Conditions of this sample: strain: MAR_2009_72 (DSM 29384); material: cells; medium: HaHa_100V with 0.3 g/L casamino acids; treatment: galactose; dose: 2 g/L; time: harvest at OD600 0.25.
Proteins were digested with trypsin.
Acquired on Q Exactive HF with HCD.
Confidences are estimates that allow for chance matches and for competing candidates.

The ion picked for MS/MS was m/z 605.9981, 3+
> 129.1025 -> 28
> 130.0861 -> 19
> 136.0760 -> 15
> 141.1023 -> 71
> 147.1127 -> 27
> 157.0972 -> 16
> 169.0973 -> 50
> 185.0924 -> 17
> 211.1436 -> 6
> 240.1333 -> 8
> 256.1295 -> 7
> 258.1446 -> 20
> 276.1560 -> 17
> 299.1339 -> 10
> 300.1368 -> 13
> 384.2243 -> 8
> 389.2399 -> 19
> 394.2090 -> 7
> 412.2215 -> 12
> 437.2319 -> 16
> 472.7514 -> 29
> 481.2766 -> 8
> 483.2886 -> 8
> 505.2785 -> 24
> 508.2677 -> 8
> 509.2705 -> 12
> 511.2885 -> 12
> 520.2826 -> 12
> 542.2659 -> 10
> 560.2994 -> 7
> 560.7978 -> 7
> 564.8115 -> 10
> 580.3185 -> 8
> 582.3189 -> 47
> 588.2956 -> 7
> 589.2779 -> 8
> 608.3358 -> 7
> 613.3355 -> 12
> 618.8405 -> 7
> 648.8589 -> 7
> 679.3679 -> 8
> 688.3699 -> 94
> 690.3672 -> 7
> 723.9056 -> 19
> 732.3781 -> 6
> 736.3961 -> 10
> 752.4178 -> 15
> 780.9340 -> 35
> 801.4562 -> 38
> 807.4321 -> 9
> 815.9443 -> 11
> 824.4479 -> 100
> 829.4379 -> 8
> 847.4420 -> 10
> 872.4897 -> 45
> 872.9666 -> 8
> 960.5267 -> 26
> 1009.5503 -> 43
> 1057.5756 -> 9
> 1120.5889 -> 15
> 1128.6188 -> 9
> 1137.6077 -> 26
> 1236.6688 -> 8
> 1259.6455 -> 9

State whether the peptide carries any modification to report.
The answer is no.

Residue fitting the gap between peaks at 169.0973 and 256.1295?
Difference 87.0322, in line with serine (S) (residue mass 87.0320).

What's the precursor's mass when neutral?
Evaluating 3 × (m/z − 1.00728) gives 1814.972 Da.

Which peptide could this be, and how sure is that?
APSGGPLVQHALPAMLEK [almost certain]

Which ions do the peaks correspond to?
129.10	y1-18
130.09	y1-17
141.10	a2
147.11	y1
157.10	PS-28 internal
169.10	b2
185.09	PS internal
211.14	PL internal
256.13	b3
258.14	y2-18
276.16	y2
299.13	PSGG internal
300.14	PAM internal
389.24	y3
472.75	b10(2+)
505.28	y9(2+)
508.27	b11(2+)
509.27	PSGGPL internal
520.28	y4
542.27	PAMLE internal
560.30	y10-18(2+)
560.80	y10-17(2+)
564.81	b12(2+)
580.32	b7
582.32	y17(3+)
613.34	b13(2+)
618.84	y11(2+)
648.86	b14(2+)
679.37	b8
688.37	y6
723.91	y13(2+)
752.42	y14(2+)
780.93	y15(2+)
801.46	y7
807.43	b9
815.94	y16-17(2+)
824.45	y16(2+)
872.49	y8
872.97	y17(2+)
1009.55	y9
1120.59	y10-17
1128.62	b12
1137.61	y10
1236.67	y11